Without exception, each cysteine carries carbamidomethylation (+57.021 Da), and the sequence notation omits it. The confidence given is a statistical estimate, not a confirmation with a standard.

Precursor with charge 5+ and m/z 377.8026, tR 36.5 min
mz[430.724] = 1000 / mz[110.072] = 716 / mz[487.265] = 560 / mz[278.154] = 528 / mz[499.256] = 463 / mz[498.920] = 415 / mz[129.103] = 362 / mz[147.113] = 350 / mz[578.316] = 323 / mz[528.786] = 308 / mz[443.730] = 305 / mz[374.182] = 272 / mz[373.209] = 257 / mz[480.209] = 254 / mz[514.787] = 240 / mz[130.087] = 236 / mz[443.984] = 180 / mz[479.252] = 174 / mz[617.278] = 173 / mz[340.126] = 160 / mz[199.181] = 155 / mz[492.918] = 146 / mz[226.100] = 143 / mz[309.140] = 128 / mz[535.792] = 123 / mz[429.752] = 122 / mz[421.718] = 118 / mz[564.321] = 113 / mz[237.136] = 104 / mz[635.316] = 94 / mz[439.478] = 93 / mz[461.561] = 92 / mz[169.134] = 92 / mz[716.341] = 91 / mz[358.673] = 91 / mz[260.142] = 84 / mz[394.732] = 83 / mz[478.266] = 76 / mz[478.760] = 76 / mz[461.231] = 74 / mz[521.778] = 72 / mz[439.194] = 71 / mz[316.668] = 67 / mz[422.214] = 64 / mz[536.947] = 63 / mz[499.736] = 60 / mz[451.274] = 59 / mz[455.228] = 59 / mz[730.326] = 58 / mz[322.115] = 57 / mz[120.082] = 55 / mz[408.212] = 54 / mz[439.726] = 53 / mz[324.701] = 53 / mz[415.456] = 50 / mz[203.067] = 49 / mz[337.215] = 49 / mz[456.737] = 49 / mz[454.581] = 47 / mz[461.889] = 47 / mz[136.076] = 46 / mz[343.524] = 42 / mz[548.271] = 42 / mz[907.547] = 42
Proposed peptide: LIGRRFDDPVVHSDMK (99%)
PTMs: none
Mass error: +4.8 ppm
Bond coverage: 8 of 15
From protein: Heat shock cognate 71 kDa protein-like (LOC110089618, A0A6J0VCT5)
Residues: 73-88
Species: Pogona vitticeps
Measured neutral mass: 1883.977 Da
Residues the ladder does not order: L1-D7, S13-D14
Annotated peaks: 110.072 (imm H) | 120.082 (imm F) | 129.103 (y1-H2O) | 130.087 (y1-NH3) | 147.113 (y1) | 199.181 (a2) | 260.142 (y2-H2O) | 278.154 (y2) | 309.140 (y5^2) | 322.115 (int HSD-H2O) | 340.126 (int HSD) | 358.673 (y6^2) | 408.212 (y7^2) | 429.752 (b7^2) | 439.194 (int VHSD) | 456.737 (y8^2) | 480.209 (y4) | 487.265 (b8^2) | 535.792 (b9^2) | 617.278 (y5) | 635.316 (int PVVHSD) | 716.341 (y6)

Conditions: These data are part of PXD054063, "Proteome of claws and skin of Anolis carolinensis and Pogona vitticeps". Species in the dataset: Anolis carolinensis and Pogona vitticeps. Sample details: material: back skin. Digested with trypsin. The fragmentation method was HCD, and the measurements were made on Orbitrap Exploris 480.